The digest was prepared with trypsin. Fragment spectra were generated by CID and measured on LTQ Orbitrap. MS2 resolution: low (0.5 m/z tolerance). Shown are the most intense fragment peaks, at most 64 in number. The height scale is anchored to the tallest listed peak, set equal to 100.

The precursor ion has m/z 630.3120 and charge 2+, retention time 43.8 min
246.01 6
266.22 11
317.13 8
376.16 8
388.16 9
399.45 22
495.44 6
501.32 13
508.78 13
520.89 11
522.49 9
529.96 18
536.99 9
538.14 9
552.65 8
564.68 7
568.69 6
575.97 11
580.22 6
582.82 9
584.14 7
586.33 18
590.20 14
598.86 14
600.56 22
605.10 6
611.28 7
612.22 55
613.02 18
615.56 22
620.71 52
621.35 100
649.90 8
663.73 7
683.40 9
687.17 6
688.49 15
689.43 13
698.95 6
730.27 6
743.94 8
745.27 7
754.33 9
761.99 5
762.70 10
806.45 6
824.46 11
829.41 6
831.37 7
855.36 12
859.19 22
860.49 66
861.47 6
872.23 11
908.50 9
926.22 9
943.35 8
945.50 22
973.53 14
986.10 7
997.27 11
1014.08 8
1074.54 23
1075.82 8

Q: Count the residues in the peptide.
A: The peptide has 12 residues.

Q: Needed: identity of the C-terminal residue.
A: The residue is arginine (R).

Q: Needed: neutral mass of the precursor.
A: The calculation (m/z − 1.00728) × 2 returns 1258.609 Da.

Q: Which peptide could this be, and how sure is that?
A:
  NATDEEVLAAAR	firm, 99%

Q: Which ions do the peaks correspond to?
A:
  246.01 y2+
  317.13 y3+
  388.16 y4+
  501.32 y5+
  973.53 y9+
  1074.54 y10+
  943.35 b9+
  855.36 b8-NH3+
  621.35 precursor-H2O++